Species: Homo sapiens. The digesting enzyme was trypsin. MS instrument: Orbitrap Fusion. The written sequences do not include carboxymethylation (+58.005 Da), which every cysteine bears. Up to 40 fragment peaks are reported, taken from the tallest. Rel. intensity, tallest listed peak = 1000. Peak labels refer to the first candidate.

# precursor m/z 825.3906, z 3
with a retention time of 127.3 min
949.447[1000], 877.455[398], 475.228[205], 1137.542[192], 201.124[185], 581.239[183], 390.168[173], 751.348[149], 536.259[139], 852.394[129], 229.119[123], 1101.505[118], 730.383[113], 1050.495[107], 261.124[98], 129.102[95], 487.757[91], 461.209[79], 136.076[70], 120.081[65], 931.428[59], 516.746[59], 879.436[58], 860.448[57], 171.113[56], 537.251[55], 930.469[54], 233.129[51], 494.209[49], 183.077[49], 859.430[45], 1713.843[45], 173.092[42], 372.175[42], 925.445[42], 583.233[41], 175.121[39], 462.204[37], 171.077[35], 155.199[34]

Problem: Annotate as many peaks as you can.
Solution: {"175.12": "y1", "494.21": "y4", "581.24": "y5", "751.35": "y7", "852.39": "y8", "949.45": "y9", "475.23": "y9++", "1050.50": "y10", "1137.54": "y11", "229.12": "b2", "730.38": "b6", "877.46": "b7", "487.76": "b8++", "931.43": "y9-H2O", "516.75": "y10-H2O++", "201.12": "a2", "171.11": "GI internal", "233.13": "PY-CO internal", "261.12": "PY internal", "390.17": "PYE internal", "461.21": "PYEA internal", "536.26": "KEMF internal", "120.08": "imm. F", "136.08": "imm. Y"}

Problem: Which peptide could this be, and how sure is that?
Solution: DILKEMFPYEASTPTGISASCR 99%

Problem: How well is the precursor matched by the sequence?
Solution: Referenced to the computed m/z of 825.3908, the error is -0.2 ppm.